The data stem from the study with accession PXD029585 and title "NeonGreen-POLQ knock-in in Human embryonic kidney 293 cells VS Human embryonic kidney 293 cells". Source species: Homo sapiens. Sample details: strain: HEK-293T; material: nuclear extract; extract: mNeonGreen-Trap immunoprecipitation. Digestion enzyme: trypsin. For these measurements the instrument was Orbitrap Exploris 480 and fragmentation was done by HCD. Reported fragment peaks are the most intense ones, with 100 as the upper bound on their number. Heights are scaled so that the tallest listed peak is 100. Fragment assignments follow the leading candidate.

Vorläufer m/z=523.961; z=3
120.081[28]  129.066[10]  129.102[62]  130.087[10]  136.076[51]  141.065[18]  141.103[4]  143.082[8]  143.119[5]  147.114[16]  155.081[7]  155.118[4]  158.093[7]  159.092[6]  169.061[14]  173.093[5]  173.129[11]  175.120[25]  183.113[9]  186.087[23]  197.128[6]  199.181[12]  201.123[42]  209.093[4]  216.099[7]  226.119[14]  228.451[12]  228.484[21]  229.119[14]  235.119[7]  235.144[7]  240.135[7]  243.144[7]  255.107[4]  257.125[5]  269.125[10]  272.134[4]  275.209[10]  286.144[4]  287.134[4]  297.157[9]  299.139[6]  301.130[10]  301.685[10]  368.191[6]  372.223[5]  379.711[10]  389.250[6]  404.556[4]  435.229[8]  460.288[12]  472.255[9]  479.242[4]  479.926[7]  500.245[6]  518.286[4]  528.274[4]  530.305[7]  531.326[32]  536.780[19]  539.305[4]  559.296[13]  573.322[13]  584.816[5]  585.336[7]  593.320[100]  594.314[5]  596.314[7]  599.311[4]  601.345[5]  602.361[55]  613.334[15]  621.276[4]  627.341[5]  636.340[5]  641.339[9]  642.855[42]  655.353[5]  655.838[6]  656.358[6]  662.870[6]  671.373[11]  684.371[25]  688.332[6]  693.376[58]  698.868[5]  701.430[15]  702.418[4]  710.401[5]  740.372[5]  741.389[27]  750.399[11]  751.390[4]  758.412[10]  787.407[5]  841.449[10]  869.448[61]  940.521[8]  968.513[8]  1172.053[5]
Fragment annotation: y1 +K at 147.114; y2 +K at 275.209; y3 +N at 389.250; y4 +A at 460.288; y5 +A at 531.326; y6 +A at 602.361; y6++ at 301.685; y7 +V at 701.430; y13++ at 671.373; b2 +DL at 229.119; b4 +DR at 500.245; b5 +I at 613.334; b6 +A at 684.371; b7 +G at 741.389; b8 +Q at 869.448; b8++ at 435.229; b9 +V at 968.513; y1-H2O at 129.102; y1-NH3 at 130.087; y3-NH3 at 372.223; y6-NH3 at 585.336; y10-NH3 at 940.521; y13-NH3++ at 662.870; b5-NH3 at 596.314; a2 at 201.123; a4 at 472.255; a8 at 841.449; p-NH3+++ at 518.286; internal-AGQ at 257.125
Proposed sequence: DLDRIAGQVAAANKK 99%
Modifications: none
Chemical formula: C66H116N22O22
Calculated monoisotopic mass: 1568.8635 Da
Intensity explained: 39%
Source protein: Small ribosomal subunit protein eS19 (RPS19, P39019)
Taxon: Homo sapiens